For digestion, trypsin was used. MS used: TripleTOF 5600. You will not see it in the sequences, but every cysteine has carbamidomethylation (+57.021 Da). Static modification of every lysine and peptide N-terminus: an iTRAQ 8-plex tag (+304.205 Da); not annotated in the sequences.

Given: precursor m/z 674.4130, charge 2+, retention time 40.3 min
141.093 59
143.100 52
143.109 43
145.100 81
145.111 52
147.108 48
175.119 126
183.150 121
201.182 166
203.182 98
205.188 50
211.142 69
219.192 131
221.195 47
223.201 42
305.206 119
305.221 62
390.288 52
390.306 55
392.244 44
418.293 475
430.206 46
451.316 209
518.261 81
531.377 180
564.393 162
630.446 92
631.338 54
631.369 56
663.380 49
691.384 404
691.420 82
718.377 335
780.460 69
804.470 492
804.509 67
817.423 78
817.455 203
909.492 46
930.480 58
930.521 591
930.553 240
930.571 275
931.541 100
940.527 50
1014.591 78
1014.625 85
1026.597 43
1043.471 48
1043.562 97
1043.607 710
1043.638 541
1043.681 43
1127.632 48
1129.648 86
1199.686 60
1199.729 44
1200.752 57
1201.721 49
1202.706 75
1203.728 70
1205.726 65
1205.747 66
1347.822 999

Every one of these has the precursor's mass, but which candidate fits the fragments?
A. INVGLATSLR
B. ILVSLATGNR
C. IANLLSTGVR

B, that is, ILVSLATGNR. b and y ions matched to peaks: 3 for A, 8 for B and 3 for C.

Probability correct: 0.99
Annotated peaks: parent (1347.822), y9 (930.521), b1 (418.293), y7 (718.377), y8 (817.455), b2 (531.377), y1 (175.119), b3 (630.446), y5 (518.261), a1 (390.306), y6 (631.338), y4-NH3 (430.206)